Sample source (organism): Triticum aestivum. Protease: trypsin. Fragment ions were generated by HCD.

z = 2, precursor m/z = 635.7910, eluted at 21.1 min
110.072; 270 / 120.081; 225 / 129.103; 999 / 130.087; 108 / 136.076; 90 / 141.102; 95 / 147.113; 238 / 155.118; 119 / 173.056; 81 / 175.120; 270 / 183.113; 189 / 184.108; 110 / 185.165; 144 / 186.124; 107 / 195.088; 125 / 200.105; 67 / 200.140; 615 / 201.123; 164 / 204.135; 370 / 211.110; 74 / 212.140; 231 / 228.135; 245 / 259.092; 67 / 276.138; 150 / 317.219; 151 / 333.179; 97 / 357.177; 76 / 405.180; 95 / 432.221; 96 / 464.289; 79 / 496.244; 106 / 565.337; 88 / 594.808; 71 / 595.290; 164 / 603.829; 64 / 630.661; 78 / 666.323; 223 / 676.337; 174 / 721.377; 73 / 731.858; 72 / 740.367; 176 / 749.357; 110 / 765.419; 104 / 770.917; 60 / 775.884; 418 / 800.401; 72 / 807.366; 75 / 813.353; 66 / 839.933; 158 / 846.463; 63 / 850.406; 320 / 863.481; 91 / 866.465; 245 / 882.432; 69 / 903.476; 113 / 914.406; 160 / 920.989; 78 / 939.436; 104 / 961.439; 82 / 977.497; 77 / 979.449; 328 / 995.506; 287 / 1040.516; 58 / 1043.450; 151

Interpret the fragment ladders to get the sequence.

Taking the precursor at m/z 635.7910 with its charge of 2+, we get a neutral mass of 1269.567 Da.

Reading the y ions from the C-terminus, with water plus a proton (19.018) as the start:
y1 175.120: +156.102 = R
y3 432.221: +257.101 = possibly A + W, or E + Q
y4 595.290: +163.069 = Y
y5 666.323: +71.033 = A
y6 813.353: +147.030 = M(+15.99)
y7 914.406: +101.053 = T
y8 1043.450: +129.044 = E
Delta (MH+ - last y): 227.12 = possibly A + R, or L/I + N, or Q + V

b-ion series, N-terminus onward, starting at 1.007 (a proton):
b2 228.135: +227.128 = possibly A + R, or L/I + N, or Q + V
b3 357.177: +129.042 = E

Together the steps give <gap 227.128>ETM[+15.9949]AY<gap 257.101>R, with each open stretch written as its mass.

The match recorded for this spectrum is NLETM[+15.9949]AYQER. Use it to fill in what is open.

NL accounts for the 227.128 gap (calc. 227.127).
QE accounts for the 257.101 gap (calc. 257.101).
The whole peptide comes to 1269.566 Da, against 1269.567 measured.

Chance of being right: 0.99
Assigned peaks: 136.076 -> imm(Y) | 175.120 -> y1 | 200.140 -> a2 | 211.110 -> b2-NH3 | 228.135 -> b2 | 357.177 -> b3 | 432.221 -> y3 | 595.290 -> y4 | 666.323 -> y5 | 749.357 -> y6-CH4SO | 813.353 -> y6 | 850.406 -> y7-CH4SO | 914.406 -> y7 | 979.449 -> y8-CH4SO | 1043.450 -> y8